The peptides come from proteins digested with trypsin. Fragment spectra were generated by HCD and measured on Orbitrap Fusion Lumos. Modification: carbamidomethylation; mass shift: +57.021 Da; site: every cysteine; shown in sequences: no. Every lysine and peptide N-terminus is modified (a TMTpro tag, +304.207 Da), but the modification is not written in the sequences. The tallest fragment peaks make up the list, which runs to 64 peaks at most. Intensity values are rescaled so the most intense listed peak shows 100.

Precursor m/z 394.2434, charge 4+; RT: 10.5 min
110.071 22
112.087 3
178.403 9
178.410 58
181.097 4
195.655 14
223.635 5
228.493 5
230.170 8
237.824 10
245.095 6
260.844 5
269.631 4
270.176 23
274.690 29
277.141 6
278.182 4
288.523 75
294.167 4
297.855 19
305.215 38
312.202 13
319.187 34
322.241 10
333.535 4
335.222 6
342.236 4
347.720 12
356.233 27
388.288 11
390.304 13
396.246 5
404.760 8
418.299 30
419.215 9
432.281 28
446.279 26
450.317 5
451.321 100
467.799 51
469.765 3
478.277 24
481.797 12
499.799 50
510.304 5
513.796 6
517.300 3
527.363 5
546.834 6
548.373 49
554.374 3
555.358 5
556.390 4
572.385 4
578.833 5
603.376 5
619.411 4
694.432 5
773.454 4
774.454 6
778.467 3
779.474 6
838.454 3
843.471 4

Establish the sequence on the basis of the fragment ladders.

A neutral mass of 1572.944 Da follows from the precursor at m/z 394.2434 with charge 4+.

We read the y series from the C-terminus, starting from water plus a proton (19.018):
y1 451.321: +432.303 = K(+304.21)
y2 548.373: +97.052 = P
y3 619.411: +71.038 = A
Final y -> MH+: 954.54 = an open gap

b series, read from the N-terminus, beginning at a proton (1.007):
b1 418.299: +417.292 = L/I with the terminal +304.21
b2 555.358: +137.059 = H

From b 555.358, y 619.411 and the neutral mass: 400.19 = an open gap

Partial sequence: LH[400.19]APK. Each L may be isoleucine.

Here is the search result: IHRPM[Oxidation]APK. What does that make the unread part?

400.19 = RPM[Oxidation] (calculated 400.189)
Calculated mass 1572.942 Da; observed 1572.944 Da.

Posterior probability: 0.99
Annotated peaks:
110.07	Imm-H
112.09	Imm-R-NH3
237.82	b3+++
245.10	internal PM[Oxidation]
270.18	b4+++
274.69	y2++
278.18	b2++
294.17	internal HR
305.22	tag ion
319.19	b5+++
347.72	b3-NH3++
356.23	b3++
390.30	a1
396.25	b4-NH3++
404.76	b4++
418.30	b1
451.32	y1
469.77	b5-NH3++
478.28	b5++
510.30	y6++
513.80	b6++
527.36	a2
546.83	y7-CH4SO++
548.37	y2
555.36	b2
578.83	y7++
619.41	y3
694.43	b3-NH3